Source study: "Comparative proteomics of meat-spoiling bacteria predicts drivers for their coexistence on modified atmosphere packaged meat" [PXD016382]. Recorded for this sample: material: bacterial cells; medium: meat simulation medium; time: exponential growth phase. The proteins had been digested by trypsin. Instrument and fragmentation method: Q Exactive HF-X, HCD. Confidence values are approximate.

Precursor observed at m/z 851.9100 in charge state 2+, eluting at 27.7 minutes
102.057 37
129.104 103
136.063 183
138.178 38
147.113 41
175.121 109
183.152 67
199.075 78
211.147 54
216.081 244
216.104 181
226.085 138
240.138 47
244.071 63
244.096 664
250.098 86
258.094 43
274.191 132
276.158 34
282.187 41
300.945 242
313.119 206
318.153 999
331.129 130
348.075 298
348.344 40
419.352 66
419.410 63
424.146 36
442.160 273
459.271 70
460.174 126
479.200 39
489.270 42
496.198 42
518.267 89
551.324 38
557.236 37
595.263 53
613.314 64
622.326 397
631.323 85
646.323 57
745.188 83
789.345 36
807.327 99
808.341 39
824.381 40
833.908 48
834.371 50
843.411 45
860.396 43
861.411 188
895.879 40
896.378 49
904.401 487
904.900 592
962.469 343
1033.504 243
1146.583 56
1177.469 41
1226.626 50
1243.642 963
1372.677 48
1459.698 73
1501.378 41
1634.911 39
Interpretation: NESEPLATSQQNQEK
Confidence: confident
Competing matches: n/a
PTMs: none | Formula: C68H111N21O30 | Monoisotopic mass: 1701.7806 Da | Precursor error: +14.6 ppm
Peak assignments:
102.057 → Imm-E
129.104 → y1-H2O
147.113 → y1
183.152 → internal PL-CO
211.147 → internal PL
216.104 → a2
226.085 → b2-H2O
244.096 → b2
276.158 → y2
282.187 → internal PLA
313.119 → b3-H2O
331.129 → b3
442.160 → b4-H2O
460.174 → b4
518.267 → y4
557.236 → b5
613.314 → y11-H2O 2+
622.326 → y11 2+
646.323 → y5
824.381 → b8-H2O
843.411 → y7-H2O
861.411 → y7
962.469 → y8
1033.504 → y9
1146.583 → y10
1226.626 → y11-NH3
1243.642 → y11
1372.677 → y12
1459.698 → y13